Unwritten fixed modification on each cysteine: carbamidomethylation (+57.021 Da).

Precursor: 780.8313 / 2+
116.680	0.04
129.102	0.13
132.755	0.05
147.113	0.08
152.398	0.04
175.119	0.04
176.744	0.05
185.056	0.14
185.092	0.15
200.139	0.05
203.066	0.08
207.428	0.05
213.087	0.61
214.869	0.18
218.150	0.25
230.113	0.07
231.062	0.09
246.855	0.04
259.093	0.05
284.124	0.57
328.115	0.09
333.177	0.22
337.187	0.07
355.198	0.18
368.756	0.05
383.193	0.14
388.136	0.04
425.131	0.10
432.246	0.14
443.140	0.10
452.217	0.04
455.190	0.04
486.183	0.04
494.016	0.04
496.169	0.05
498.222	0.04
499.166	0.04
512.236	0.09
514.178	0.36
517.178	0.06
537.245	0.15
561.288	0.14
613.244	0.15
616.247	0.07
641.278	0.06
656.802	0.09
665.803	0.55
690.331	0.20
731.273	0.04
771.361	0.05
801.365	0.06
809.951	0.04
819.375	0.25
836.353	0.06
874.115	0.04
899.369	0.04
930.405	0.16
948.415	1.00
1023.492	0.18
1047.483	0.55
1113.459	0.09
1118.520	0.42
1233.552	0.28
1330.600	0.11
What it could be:
* DDPDAVEEEEVDAK	near certain, 99%
Modified residues: none; Elemental formula: C63H97N15O31; Calculated mass: 1559.6475 Da; Matched intensity: 79%; Organism: Stylophora pistillata; Precursor neutral mass: 1559.648 Da; Cleavage: one end was not made by the enzyme
What each peak is:
| m/z | ion |
|---|---|
| 129.102 | y1-H2O |
| 147.113 | y1 |
| 185.092 | int(DP-CO) |
| 200.139 | y2-H2O |
| 203.066 | a2 |
| 213.087 | int(DP) |
| 218.150 | y2 |
| 231.062 | b2 |
| 259.093 | int(EE) |
| 284.124 | int(PDA) |
| 328.115 | b3 |
| 333.177 | y3 |
| 383.193 | int(PDAV) |
| 388.136 | int(EEE) |
| 425.131 | b4-H2O |
| 432.246 | y4 |
| 443.140 | b4 |
| 486.183 | a5 |
| 496.169 | b5-H2O |
| 512.236 | int(PDAVE) |
| 514.178 | b5 |
| 517.178 | int(EEEE) |
| 561.288 | y5 |
| 613.244 | b6 |
| 641.278 | int(PDAVEE) |
| 656.802 | y12-H2O(2+) |
| 665.803 | y12(2+) |
| 690.331 | y6 |
| 801.365 | y7-H2O |
| 819.375 | y7 |
| 930.405 | y8-H2O |
| 948.415 | y8 |
| 1047.483 | y9 |
| 1118.520 | y10 |
| 1233.552 | y11 |
| 1330.600 | y12 |

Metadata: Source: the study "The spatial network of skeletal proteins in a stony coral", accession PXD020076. The sample derives from Stylophora pistillata. Conditions of this sample: material: skeleton (cleaned skeletal powder); treatment: BS3 cross-linking; extract: EDTA-soluble skeletal organic matrix. The protease used was trypsin. MS/MS acquired on Q Exactive HF.